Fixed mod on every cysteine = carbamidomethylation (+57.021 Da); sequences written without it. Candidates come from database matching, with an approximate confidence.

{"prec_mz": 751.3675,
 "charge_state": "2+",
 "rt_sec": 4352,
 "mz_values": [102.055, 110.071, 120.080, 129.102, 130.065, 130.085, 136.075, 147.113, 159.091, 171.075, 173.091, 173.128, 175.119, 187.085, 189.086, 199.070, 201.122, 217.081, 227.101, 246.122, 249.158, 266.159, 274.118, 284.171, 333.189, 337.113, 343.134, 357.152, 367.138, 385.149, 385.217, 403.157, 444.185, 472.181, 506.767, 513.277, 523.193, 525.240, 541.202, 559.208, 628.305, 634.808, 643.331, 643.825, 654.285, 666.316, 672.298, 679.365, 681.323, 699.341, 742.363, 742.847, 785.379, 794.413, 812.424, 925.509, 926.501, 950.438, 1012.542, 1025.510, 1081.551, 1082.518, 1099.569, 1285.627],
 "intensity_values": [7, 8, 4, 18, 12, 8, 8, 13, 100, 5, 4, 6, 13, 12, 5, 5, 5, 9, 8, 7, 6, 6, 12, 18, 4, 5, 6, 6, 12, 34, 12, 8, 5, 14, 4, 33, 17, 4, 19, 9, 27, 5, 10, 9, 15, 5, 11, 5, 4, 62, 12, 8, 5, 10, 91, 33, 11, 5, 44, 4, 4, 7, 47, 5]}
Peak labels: 147.113 [y1], 284.171 [y2], 385.217 [y3], 513.277 [y5], 628.305 [y6], 699.341 [y7], 812.424 [y8], 925.509 [y9], 1012.542 [y10], 1099.569 [y11], 643.331 [y12^2], 217.081 [b2], 403.157 [b3], 129.102 [y1-H2O], 130.085 [y1-NH3], 266.159 [y2-H2O], 681.323 [y7-H2O], 794.413 [y8-H2O], 1081.551 [y11-H2O], 199.070 [b2-H2O], 385.149 [b3-H2O], 472.181 [b4-H2O], 559.208 [b5-H2O], 672.298 [b6-H2O], 785.379 [b7-H2O], 102.055 [a1], 189.086 [a2], 742.363 [p-H2O^2], 742.847 [p-NH3^2], 173.091 [int AT], 173.128 [int SI-CO], 201.122 [int SI], 246.122 [int SW-CO], 274.118 [int SW], 110.071 [immonium H], 159.091 [immonium W]
Best match: ESWSSILADGATHK (99%)
Chemical formula: C65H100N18O23
Bonds covered: 11 of 13
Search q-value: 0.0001
Residues whose order the peaks leave open: E1-S2, G10-A11

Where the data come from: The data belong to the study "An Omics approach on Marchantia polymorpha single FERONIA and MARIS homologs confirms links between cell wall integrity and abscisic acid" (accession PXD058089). Taxon: Marchantia polymorpha. Sample conditions: run type: fraction series; material: thallus with rhizoids; pooled conditions: Tak-1, Tak-2, Mpfer-1, Mpmri-1; extract: strong cation exchange fractionation; fraction: SCX fraction 7. The protease used was trypsin. The measurements used Q Exactive Plus as the mass spectrometer and HCD for fragmentation.